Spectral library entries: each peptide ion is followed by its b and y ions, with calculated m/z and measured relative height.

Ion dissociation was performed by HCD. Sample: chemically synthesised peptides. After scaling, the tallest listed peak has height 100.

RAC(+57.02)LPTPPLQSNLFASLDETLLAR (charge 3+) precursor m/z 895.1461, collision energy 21
175.119	7	y1
246.156	15	y2
359.240	16	y3
447.237	3	b8++
472.324	6	y4
501.260	12	b4
567.808	7	b10++
573.372	9	y5
611.324	7	b11++
618.335	5	y11++
668.346	14	b12++
674.877	3	y12++
699.361	46	b6
702.414	11	y6
724.888	85	b13++
775.415	3	y14++
798.422	45	b14++
817.441	32	y7
833.940	44	b15++
877.456	19	b16++
895.986	100	y16++
930.525	20	y8
933.998	10	b17++
991.512	4	b18++
993.039	20	y18++
1006.550	7	b9
1017.557	47	y9
1056.033	4	b19++
1088.595	40	y10
1092.089	4	y20++
1106.557	5	b20++
1134.609	8	b10
1219.641	6	b22++
1221.641	5	b11
1235.663	42	y11
1348.747	7	y12
1448.768	3	b13
1462.790	4	y13
1549.822	4	y14

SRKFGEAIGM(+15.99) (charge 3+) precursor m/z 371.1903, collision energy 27
166.053	100	y1
223.075	46	y2
244.140	15	b2
260.156	24	b4++
288.666	8	b5++
353.188	18	b6++
372.235	49	b3
388.706	84	b7++
445.248	30	b8++
473.759	38	b9++
519.304	8	b4
576.325	12	b5
705.368	19	b6
776.405	52	b7

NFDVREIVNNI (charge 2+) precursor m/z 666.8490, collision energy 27
132.102	7	y1
246.145	36	y2
262.119	30	b2
360.188	25	y3
377.146	12	b3
437.725	9	b7++
459.256	10	y4
476.214	6	b4
487.259	10	b8++
544.280	18	b9++
601.302	31	b10++
609.828	2	y10++
632.315	7	b5
761.358	13	b6
857.484	13	y7
874.442	68	b7
956.552	12	y8
973.510	100	b8
1071.579	44	y9
1087.553	62	b9
1201.596	19	b10
1218.648	2	y10

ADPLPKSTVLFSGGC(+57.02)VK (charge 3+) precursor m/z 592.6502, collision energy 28
147.113	4	y1
187.071	12	b2
246.181	2	y2
284.124	10	b3
304.147	6	y6++
377.681	15	y7++
397.208	7	b4
406.212	1	y3
434.223	2	y8++
455.256	2	b9++
463.233	7	y4
520.255	47	y5
607.287	100	y6
641.845	1	y12++
690.371	37	y13++
746.913	4	y14++
754.355	79	y7
795.440	24	y15++
810.436	9	b8
867.439	22	y8
909.504	32	b9
1022.588	17	b10
1154.587	5	y11

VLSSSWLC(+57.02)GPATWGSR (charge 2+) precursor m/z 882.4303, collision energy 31
175.119	6	y1
213.160	19	b2
262.151	2	y2
300.192	3	b3
319.172	12	y3
505.252	14	y4
552.766	2	y10++
606.299	12	y5
660.335	3	b6
773.419	2	b7
774.389	25	y7
831.411	54	y8
991.441	100	y9
1104.526	51	y10
1290.605	18	y11
1377.637	15	y12
1464.669	3	y13
1551.701	8	y14

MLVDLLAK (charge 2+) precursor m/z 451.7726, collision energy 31
147.113	7	y1
218.150	20	y2
245.132	31	b2
331.234	13	y3
344.200	1	b3
386.252	2	y7++
444.318	19	y4
459.227	1	b4
559.345	29	y5
658.413	100	y6
771.497	44	y7

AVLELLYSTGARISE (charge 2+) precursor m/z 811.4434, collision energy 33
148.060	4	y1
171.113	26	b2
235.092	6	y2
284.197	24	b3
413.239	36	b4
504.278	6	y4
526.324	30	b5
575.315	9	y5
632.336	28	y6
639.408	9	b6
733.384	51	y7
820.416	88	y8
983.479	100	y9
1096.563	53	y10
1209.647	31	y11
1274.710	4	b12
1338.690	16	y12
1451.774	8	y13